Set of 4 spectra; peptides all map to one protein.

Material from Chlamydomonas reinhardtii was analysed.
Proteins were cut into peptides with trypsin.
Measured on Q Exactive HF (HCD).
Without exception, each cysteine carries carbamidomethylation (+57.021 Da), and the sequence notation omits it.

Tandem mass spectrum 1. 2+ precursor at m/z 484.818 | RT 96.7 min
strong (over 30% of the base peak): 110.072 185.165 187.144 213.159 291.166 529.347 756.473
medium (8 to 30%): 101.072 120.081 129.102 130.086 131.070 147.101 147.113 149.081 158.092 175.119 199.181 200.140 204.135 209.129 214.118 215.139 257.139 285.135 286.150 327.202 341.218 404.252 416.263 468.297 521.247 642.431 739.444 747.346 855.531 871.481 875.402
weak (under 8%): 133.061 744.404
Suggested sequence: LVNLLLQR
ID confidence: firm
Fragment assignments:
a2	185.165
y6	756.473
y4	529.347
b2	213.159
y1	175.119
y5	642.431
b3	327.202
y3	416.263
imm Q	101.072
y6-NH3	739.444
int(NLL)	341.218
y1-NH3	158.092
y2-NH3	286.150
int(VN)	214.118

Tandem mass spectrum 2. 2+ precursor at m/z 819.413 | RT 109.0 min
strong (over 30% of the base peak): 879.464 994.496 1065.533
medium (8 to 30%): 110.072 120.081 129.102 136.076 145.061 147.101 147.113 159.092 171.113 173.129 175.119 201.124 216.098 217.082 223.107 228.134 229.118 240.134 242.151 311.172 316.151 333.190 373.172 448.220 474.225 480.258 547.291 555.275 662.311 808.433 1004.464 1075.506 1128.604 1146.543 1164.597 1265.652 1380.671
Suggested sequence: GSLDTVADANTIFASR
ID confidence: firm
Fragment assignments:
y10	1065.533
y9	994.496
y8	879.464
y11	1164.597
y4	480.258
b3-H2O	240.134
y1	175.119
b4	373.172
y12	1265.652
int(DT)	217.082
int(SL-CO)	173.129
y7	808.433
int(SL)	201.124
y3	333.190
b5	474.225
int(LD)	229.118
imm F	120.081
int(NT)	216.098
b2	145.061
int(SLD)	316.151
y13	1380.671
b6-H2O	555.275
Likely also present: LGASYAAGDAVDVWDK/2 at m/z 819.39, with y1 147.113, b2 171.113, b3 242.151, y3 448.220, y4 547.291, y5 662.311, y9 1004.464, y10 1075.506, y11 1146.543

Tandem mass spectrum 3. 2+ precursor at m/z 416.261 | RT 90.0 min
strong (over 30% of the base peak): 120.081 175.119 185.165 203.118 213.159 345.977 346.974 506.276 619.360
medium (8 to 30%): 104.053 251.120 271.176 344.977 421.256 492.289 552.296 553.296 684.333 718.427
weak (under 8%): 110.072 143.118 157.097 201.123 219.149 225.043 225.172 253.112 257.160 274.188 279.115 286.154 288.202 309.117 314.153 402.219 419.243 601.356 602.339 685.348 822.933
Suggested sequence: LVLSMLR
ID confidence: firm
Fragment assignments:
a2	185.165
y5	619.360
y1	175.119
b2	213.159
y4	506.276
y6	718.427
y2-NH3	271.176
imm M	104.053
y5-NH3	602.339
y3-NH3	402.219
y2	288.202
y3	419.243
int(LS)	201.123

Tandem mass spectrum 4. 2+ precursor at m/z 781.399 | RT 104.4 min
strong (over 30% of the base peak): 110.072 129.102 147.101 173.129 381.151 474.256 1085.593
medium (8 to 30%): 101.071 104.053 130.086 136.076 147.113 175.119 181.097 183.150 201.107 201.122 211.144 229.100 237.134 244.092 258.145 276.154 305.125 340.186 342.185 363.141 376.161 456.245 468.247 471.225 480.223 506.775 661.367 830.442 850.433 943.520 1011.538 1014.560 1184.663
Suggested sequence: MPLEQINYVPTEK
ID confidence: firm
Fragment assignments:
y4	474.256
y1-H2O	129.102
b3	342.185
imm M	104.053
y1	147.113
y4-H2O	456.245
int(PLE)	340.186
imm Q	101.071
y1-NH3	130.086
imm Y	136.076
int(PLEQ)	468.247
b2	229.100
a2	201.107
y7	850.433
y2-H2O	258.145
y2	276.154
b4	471.225

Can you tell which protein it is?
Uncharacterized protein (CHLRE_04g217908v5, A0A2K3DTD6).